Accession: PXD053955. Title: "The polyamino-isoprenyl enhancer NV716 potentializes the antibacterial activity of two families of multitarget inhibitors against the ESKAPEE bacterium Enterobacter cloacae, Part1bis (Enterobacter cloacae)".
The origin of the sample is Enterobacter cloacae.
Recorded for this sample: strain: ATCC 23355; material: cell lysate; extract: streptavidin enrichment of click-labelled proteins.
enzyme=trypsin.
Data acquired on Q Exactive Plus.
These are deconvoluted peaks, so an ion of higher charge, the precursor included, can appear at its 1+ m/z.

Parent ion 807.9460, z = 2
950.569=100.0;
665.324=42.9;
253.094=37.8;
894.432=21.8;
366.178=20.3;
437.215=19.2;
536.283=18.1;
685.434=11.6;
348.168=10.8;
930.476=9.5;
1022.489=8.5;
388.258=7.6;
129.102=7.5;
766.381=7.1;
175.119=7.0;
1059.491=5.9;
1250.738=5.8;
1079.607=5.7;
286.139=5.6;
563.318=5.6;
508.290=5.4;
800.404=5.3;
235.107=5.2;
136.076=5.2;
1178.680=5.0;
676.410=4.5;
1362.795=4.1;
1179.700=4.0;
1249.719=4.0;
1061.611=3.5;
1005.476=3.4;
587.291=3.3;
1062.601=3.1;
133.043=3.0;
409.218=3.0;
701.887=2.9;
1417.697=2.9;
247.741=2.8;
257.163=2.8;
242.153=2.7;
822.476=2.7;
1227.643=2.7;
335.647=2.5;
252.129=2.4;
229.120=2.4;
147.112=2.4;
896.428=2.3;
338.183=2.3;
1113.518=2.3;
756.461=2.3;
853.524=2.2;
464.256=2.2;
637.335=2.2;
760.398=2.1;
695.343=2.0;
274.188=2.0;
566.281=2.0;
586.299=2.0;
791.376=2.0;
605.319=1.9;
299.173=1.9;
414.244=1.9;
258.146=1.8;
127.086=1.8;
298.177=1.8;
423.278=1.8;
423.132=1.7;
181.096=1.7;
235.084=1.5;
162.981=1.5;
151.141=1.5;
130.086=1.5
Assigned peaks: y1 (147.112), y3 (388.258), y6 (685.434), y7 (756.461), y8 (853.524), y9 (950.569), y10 (1079.607), y11 (1178.680), y12 (1249.719), y13 (1362.795), b2 (253.094), b3 (366.178), b4 (437.215), b5 (536.283), b6 (665.324), b9 (930.476), b12 (1227.643), y1-H2O (129.102), y1-NH3 (130.086), y2-H2O (257.163), y2-NH3 (258.146), y10-H2O (1061.611), y10-NH3 (1062.601), b2-H2O (235.084), b3-H2O (348.168), b12-H2O^2 (605.319), a3 (338.183), a4 (409.218), a5 (508.290), a6 (637.335), internal DL (229.120), internal LQ (242.153), internal PTV (298.177), internal PPAPTV (563.318)
Candidate: HDLAVEPPAPTVLQK
Reliability: 99%
Other possibilities: n/a
Modified residues: none
Error: -0.2 ppm
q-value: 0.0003
Neutral mass: 1613.877 Da
Stretches of unproven order: H1-D2, P10-V12, L13-Q14